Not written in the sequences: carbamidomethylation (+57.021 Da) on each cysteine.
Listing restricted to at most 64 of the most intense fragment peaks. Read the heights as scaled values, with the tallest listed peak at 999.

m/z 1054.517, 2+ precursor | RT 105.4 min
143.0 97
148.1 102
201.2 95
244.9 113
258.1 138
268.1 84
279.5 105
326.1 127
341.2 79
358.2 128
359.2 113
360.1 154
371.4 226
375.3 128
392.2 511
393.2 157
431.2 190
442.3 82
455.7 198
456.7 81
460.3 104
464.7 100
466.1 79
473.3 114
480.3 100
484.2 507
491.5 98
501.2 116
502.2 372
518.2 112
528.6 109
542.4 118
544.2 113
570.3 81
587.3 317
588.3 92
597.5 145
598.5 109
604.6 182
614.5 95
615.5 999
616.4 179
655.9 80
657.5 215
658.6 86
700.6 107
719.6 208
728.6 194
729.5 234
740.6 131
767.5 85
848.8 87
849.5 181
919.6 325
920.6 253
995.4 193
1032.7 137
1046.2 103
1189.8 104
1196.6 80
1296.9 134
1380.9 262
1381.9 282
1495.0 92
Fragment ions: 392.2: y3 +NMK, 491.5: y4 +V, 604.6: y5 +L, 719.6: y6 +D, 848.8: y7 +E, 919.6: y8 +A, 1032.7: y9 +I, 1380.9: y12 +GQY, 258.1: b3 +AAD, 502.2: b5 +ED, 615.5: b6 +L, 728.6: b7 +I, 1189.8: b11, 375.3: y3-NH3, 473.3: y4-H2O, 484.2: b5-H2O, 597.5: b6-H2O, 767.5: b8-H2O, 700.6: a7, 587.3: a6 or y5-NH3, 393.2: y3 isotope, 616.4: b6 isotope, 1381.9: y12 isotope
Sequences that fit:
- AADEDLIGQYIAEDLVNMK (99%)
Mods: none
Theoretical neutral mass: 2107.0143 Da
Intensity explained: 53%
Backbone bonds with an ion: 11 of 18
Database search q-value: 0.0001
From protein: DNA-directed RNA polymerase subunit beta (rpoB, A9W8N8)
Taxon: Methylorubrum extorquens
Order not shown by the fragments: A1-D3, E4-D5, G8-Y10, N17-K19

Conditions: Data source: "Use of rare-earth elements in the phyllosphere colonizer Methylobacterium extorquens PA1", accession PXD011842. The sample comes from Methylorubrum extorquens PA1. The sample: strain: PA1; material: bacterial cells. Protein digestion was performed with trypsin. Instrument: Orbitrap Fusion, HCD. Expect fragment mass errors of up to 0.5 m/z.